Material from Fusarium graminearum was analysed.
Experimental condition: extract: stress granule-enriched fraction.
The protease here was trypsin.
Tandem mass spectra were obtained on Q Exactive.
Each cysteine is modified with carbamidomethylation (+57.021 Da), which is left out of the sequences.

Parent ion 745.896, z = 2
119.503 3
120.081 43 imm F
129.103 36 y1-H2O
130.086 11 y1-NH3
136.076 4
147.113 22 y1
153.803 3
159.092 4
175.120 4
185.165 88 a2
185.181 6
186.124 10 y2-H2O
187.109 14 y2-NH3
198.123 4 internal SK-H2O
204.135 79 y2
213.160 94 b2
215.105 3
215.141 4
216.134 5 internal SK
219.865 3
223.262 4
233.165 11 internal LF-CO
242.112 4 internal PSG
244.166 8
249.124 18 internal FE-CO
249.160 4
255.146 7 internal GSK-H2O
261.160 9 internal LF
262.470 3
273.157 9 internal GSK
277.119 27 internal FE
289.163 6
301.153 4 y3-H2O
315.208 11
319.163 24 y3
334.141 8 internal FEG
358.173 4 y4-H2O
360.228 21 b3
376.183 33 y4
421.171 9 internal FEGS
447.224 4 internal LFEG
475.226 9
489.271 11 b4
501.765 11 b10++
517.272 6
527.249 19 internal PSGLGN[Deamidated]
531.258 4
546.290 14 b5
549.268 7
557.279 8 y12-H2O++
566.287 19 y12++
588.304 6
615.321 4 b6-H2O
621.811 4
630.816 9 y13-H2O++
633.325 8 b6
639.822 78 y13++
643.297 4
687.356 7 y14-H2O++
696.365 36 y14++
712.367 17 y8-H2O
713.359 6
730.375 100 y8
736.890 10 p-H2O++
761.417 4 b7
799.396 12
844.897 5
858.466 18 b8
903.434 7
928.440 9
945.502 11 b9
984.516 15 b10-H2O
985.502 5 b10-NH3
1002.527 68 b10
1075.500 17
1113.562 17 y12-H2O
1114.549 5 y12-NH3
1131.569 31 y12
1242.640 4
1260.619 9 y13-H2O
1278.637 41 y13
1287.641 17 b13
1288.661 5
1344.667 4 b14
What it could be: {"VLFEGSKPSGLGN[Deamidated]GK": "99%"}
PTMs: deamidation on N13 | Matched intensity: 87% | Backbone bonds with an ion: 14 of 14 | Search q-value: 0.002 | Precursor neutral mass: 1489.777 Da